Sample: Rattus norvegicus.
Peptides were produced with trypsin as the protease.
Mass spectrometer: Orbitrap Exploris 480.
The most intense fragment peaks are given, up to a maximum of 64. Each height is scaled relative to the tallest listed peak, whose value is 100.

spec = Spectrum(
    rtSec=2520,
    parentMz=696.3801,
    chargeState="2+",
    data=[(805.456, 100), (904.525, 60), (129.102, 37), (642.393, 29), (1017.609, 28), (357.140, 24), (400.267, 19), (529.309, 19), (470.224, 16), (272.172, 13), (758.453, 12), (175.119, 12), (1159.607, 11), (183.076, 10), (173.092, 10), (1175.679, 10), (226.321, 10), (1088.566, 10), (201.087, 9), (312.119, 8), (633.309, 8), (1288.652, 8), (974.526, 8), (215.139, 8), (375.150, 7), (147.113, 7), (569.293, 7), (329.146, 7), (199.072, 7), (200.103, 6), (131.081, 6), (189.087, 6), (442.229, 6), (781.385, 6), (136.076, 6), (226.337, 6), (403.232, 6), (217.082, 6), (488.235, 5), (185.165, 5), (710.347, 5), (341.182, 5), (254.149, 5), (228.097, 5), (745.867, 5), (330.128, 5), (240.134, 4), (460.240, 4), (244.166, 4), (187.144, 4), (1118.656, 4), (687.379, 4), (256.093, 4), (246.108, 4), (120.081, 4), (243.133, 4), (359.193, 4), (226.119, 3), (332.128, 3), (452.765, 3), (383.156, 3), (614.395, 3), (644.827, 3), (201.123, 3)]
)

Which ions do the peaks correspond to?
y1 +R 175.119
y2 +P 272.172
y3 +K 400.267
y4 +E 529.309
y5 +I 642.393
y6 +Y 805.456
y6++ 403.232
y7 +V 904.525
y7++ 452.765
y8 +L 1017.609
y9 +T 1118.656
y10 +G 1175.679
b2 +ES 217.082
b4 +GT 375.150
b5 +L 488.235
b2-H2O 199.072
b3-H2O 256.093
b4-H2O 357.140
b5-H2O 470.224
b6-H2O 569.293
a2 189.087
a3 246.108
a5 460.240
precursor-H2O++ 687.379
int TL-CO 187.144
int TL 215.139
int IE 243.133
int SGTL 359.193
immonium Y 136.076

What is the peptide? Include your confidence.
ESGTLVYIEKPR
Assignment confidence: 99%
Further peaks fit a co-eluting peptide: EAEAQAAMEANSEGSLTRPK (3+), giving y1 147.113, b2 201.087, y2 244.166, b3 330.128, y5 614.395, y7 758.453, y9 974.526, y10 1088.566, y11 1159.607, y12 1288.652